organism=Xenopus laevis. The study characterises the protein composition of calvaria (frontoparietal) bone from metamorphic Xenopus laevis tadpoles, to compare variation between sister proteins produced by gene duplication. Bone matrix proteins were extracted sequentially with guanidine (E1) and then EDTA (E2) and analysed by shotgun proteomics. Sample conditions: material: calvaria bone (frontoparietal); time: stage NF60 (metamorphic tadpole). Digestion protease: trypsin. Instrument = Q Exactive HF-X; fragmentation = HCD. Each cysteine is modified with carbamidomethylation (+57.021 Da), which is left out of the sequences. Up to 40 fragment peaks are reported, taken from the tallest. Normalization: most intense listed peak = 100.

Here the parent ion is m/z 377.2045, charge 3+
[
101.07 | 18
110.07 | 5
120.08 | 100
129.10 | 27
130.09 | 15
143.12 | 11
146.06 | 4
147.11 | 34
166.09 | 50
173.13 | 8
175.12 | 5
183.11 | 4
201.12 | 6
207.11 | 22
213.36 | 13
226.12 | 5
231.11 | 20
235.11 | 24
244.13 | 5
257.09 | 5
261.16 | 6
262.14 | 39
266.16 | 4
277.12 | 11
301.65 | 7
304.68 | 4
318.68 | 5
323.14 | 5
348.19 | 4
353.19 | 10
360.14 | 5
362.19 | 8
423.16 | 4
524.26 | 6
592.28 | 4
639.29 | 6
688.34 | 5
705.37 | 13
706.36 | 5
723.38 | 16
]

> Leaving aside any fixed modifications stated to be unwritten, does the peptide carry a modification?
No, none to report.

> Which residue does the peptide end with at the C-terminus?
F, phenylalanine.

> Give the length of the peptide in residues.
Number of residues: 9.

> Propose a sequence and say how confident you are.
KHQELSLQF (99%)

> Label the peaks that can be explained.
immonium F = 120.08, y1 = 166.09, immonium Q = 101.07, b6 = 723.38, b6-H2O = 705.37, y2-NH3 = 277.12, b6-H2O 2+ = 353.19, b6 2+ = 362.19, internal LS-CO = 173.13, internal LS = 201.12, b5 2+ = 318.68, immonium H = 110.07, internal LS-H2O = 183.11, b2 = 266.16

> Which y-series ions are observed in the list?
y1.

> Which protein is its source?
Uncharacterized LOC100189571 isoform X1 (LOC100189571, A0A8J1M9V2), residues 400 to 408 (not unique: other genes encoding it, 2).